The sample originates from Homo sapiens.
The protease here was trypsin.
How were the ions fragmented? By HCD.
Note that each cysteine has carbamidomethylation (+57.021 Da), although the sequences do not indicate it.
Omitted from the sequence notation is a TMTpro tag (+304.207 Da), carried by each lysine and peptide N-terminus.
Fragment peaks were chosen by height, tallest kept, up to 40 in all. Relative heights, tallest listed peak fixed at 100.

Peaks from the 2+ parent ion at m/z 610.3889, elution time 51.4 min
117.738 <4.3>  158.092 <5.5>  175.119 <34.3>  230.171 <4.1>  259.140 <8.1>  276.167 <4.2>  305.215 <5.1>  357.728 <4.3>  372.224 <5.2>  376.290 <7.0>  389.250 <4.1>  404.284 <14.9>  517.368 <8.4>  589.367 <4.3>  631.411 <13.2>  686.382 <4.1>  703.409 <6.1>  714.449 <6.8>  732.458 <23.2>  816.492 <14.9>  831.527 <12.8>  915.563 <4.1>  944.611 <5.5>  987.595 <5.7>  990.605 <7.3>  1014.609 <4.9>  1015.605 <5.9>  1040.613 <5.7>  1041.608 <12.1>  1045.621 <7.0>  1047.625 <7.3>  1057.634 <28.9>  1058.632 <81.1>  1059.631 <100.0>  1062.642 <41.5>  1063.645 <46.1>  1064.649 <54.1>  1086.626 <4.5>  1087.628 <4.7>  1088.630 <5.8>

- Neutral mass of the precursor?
  1218.763 Da, i.e. (m/z − 1.00728) × 2.

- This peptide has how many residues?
  Peptide length = 8 residues.

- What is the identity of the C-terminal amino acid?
  R, that is, arginine.

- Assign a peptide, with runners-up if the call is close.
  #1 VLNTVLTR | 99%

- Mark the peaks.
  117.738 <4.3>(?)  158.092 <5.5>(y1-NH3)  175.119 <34.3>(y1)  230.171 <4.1>(?)  259.140 <8.1>(y2-NH3)  276.167 <4.2>(y2)  305.215 <5.1>(tag ion)  357.728 <4.3>(?)  372.224 <5.2>(y3-NH3)  376.290 <7.0>(a1)  389.250 <4.1>(y3)  404.284 <14.9>(b1)  517.368 <8.4>(b2)  589.367 <4.3>(y5)  631.411 <13.2>(b3)  686.382 <4.1>(y6-NH3)  703.409 <6.1>(y6)  714.449 <6.8>(b4-H2O)  732.458 <23.2>(b4)  816.492 <14.9>(y7)  831.527 <12.8>(b5)  915.563 <4.1>(?)  944.611 <5.5>(b6)  987.595 <5.7>(?)  990.605 <7.3>(?)  1014.609 <4.9>(?)  1015.605 <5.9>(?)  1040.613 <5.7>(?)  1041.608 <12.1>(?)  1045.621 <7.0>(?)  1047.625 <7.3>(?)  1057.634 <28.9>(?)  1058.632 <81.1>(?)  1059.631 <100.0>(?)  1062.642 <41.5>(?)  1063.645 <46.1>(?)  1064.649 <54.1>(?)  1086.626 <4.5>(?)  1087.628 <4.7>(?)  1088.630 <5.8>(?)

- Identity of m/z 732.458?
  mz=732.458; ion=b4; description=the first 4 residues (VLNT), charge 1+

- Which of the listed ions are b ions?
  b1, b2, b3, b4, b5 and b6.

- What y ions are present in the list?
  y1, y2, y3, y5, y6 and y7.